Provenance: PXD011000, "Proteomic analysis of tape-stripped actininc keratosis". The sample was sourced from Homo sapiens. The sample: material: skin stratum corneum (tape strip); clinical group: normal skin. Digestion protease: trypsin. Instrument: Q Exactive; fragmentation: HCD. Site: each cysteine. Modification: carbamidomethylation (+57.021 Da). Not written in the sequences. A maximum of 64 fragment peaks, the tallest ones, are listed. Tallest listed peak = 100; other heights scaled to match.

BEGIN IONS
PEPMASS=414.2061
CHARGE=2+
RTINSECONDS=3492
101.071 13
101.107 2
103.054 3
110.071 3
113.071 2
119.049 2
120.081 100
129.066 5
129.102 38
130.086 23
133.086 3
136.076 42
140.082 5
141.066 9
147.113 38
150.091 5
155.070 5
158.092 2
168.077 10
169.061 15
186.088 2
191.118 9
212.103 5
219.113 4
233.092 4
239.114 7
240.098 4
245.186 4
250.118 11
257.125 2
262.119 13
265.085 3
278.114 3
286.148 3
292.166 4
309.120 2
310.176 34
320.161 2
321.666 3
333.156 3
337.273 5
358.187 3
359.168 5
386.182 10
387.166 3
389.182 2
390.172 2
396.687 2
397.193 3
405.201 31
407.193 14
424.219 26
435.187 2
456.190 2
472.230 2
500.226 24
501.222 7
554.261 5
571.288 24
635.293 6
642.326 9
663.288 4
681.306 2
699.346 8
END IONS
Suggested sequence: QGAFNYK
Confidence in the match: 99%
Molecular formula: C38H54N10O11
Calculated monoisotopic mass: 826.3974 Da
Precursor error: +0.4 ppm
Share of listed intensity explained: 85%
Protein: Prolactin-inducible protein (PIP, P12273)
Residues: 79-85
Protein's organism: Homo sapiens
Observed mass: 826.398 Da
Marked peaks: y1 (147.113); y2 (310.176); y3 (424.219); y4 (571.288); y4(2+) (286.148); y5 (642.326); y5(2+) (321.666); y6 (699.346); b2 (186.088); b3 (257.125); b6 (681.306); y1-H2O (129.102); y1-NH3 (130.086); y2-H2O (292.166); y3-NH3 (407.193); y4-NH3 (554.261); b2-H2O (168.077); b2-NH3 (169.061); b3-H2O (239.114); b3-NH3 (240.098); b4-H2O (386.182); b4-NH3 (387.166); b5-H2O (500.226); b6-H2O (663.288); a1 (101.071); a2 (158.092); precursor-H2O(2+) (405.201); internal GA (129.066); internal AF-CO (191.118); internal AF (219.113); internal NY-CO (250.118); internal FN (262.119); internal NY (278.114); internal AFN (333.156); immonium K (101.107); immonium F (120.081); immonium Y (136.076)